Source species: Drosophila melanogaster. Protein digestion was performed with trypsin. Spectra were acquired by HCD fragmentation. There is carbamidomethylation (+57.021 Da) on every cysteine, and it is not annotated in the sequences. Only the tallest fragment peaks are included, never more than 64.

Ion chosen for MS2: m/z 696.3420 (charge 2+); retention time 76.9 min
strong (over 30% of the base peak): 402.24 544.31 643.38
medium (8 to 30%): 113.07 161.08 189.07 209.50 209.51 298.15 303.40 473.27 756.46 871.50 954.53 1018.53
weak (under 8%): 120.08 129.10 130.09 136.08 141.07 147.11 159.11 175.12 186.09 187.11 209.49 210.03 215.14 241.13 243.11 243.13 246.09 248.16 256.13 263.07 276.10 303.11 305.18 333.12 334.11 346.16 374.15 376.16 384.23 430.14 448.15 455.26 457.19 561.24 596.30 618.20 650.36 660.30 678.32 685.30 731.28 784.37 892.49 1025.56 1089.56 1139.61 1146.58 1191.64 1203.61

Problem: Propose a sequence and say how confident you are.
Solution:
1. GMGGAM(+15.99)DLVAAPGTK 99%

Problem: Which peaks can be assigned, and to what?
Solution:
  147.11 y1 +K
  248.16 y2 +T
  305.18 y3 +G
  402.24 y4 +P
  473.27 y5 +A
  544.31 y6 +A
  643.38 y7 +V
  756.46 y8 +L
  871.50 y9 +D
  1018.53 y10 +M(+15.99)
  1089.56 y11 +A
  1146.58 y12 +G
  1203.61 y13 +G
  189.07 b2 +GM
  246.09 b3 +G
  303.11 b4 +G
  374.15 b5 +A
  129.10 y1-H2O
  130.09 y1-NH3
  384.23 y4-H2O
  455.26 y5-H2O
  954.53 y10-CH4SO
  1025.56 y11-CH4SO
  1139.61 y13-CH4SO
  457.19 b6-CH4SO
  618.20 b7-H2O
  685.30 b8-CH4SO
  731.28 b8-H2O
  784.37 b9-CH4SO
  161.08 a2
  346.16 a5
  186.09 internal-GGA
  256.13 internal-PGT
  263.07 internal-M(+15.99)D
  276.10 internal-GAM(+15.99)
  333.12 internal-GGAM(+15.99)
  334.11 internal-AM(+15.99)D
  376.16 internal-M(+15.99)DL

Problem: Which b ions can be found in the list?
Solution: b2, b3, b4 and b5.

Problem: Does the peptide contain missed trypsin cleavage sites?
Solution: None present.

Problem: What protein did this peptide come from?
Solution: Succinyl-CoA:3-ketoacid-coenzyme A transferase, mitochondrial (Scot, Q9W058), residues 418 to 432; the same sequence is also encoded elsewhere (other genes: 1).

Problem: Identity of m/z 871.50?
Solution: You are looking at y9 at m/z 871.50, which corresponds to the last 9 residues (DLVAAPGTK), charge 1+.